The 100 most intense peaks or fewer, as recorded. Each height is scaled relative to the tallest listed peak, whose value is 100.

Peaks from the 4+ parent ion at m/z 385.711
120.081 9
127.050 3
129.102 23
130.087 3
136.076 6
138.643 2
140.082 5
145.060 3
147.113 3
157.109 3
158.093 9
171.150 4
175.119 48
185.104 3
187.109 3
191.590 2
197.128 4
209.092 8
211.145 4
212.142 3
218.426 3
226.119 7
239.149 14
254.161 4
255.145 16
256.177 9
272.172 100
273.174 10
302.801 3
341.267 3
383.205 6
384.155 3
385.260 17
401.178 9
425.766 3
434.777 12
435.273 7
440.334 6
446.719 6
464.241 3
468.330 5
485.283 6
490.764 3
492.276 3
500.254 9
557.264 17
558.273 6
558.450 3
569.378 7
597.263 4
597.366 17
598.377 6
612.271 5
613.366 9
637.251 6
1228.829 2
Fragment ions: 272.172: y2, 175.119: y1, 557.264: b5, 255.145: y2-NH3, 434.777: y7 2+, 273.174: y2 iso1, 613.366: y5, 256.177: int(VR), 401.178: int(RED), 158.093: y1-NH3, 383.205: y3-H2O, 468.330: int(VRIV), 254.161: y2-H2O, 492.276: y8 2+, 425.766: y7-H2O 2+, 145.060: a2, 464.241: b8 2+, 157.109: y1-H2O
Potential peptides:
- DGVREDVRIVEPR (90%)
Modifications: none
Theoretical neutral mass: 1538.8165 Da
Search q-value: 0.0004
Order taken from the database: D1-E5, V7-R8, I9-E11

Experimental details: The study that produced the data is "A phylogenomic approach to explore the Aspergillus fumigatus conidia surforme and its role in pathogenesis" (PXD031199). Protein digestion was performed with trypsin. Recorded on Q Exactive HF.